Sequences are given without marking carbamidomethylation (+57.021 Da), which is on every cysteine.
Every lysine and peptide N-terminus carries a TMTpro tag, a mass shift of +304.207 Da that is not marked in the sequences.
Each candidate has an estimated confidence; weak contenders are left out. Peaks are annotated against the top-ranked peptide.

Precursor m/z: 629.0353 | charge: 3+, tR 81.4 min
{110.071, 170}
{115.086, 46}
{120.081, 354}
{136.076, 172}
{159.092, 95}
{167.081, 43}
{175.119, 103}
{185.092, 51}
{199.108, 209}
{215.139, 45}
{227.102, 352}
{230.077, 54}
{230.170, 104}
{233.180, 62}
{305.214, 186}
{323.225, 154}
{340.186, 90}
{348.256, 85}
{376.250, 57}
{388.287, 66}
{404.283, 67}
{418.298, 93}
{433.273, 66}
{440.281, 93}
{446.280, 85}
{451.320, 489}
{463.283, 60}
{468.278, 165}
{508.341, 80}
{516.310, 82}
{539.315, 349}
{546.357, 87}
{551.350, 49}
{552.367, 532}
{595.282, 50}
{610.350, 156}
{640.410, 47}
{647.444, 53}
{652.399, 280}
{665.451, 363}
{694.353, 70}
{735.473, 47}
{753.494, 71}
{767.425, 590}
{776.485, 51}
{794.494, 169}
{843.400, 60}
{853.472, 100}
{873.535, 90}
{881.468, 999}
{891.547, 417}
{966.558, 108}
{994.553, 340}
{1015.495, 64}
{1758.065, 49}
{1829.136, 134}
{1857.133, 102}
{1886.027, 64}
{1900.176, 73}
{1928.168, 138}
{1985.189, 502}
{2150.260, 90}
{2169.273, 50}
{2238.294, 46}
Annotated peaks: 881.468 -> b5, 767.425 -> b4, 552.367 -> y2, 451.320 -> y1, 891.547 -> y5, 665.451 -> y3, 227.102 -> internal PE, 539.315 -> b2, 994.553 -> b6, 652.399 -> b3, 199.108 -> internal PE-CO, 305.214 -> intact tag, 136.076 -> imm. Y, 794.494 -> y4, 468.278 -> b1, 966.558 -> a6, 853.472 -> a5, 440.281 -> a1, 340.186 -> internal LPE, 873.535 -> y5-H2O, 446.280 -> y5^2, 230.077 -> internal DN, 647.444 -> y3-H2O, 776.485 -> y4-H2O, 215.139 -> internal LT
Likeliest peptide: YALDNLPELTK
Reliability: almost certain, 99%
Molecular formula: C74[13C]14H143N15[15N]4O25; Calculated mass: 1884.0854 Da; Backbone bonds with an ion: 10 of 10; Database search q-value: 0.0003; From protein: Leucine-rich repeat neuronal protein 1 (Lrrn1, Q32Q07); Organism: Rattus norvegicus

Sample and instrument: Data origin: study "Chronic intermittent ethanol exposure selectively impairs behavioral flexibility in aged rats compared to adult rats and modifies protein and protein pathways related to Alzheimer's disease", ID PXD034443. Sampled organism(s): Rattus norvegicus. Sample details: material: hippocampus; time: aged (70 weeks old at start); tmt mix: ethanol gavage and water gavage rats; fraction: 17. The enzyme used for digestion was trypsin. These spectra were measured on Q Exactive HF.